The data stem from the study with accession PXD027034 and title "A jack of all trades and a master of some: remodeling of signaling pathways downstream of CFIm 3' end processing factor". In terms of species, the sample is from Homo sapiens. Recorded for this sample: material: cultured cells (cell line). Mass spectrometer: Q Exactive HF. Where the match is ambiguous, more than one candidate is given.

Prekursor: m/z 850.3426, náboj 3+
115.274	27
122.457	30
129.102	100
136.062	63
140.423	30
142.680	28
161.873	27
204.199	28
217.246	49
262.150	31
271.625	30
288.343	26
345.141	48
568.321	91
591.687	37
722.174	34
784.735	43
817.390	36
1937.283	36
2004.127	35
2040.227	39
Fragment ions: nothing assigned
Top candidate: not identified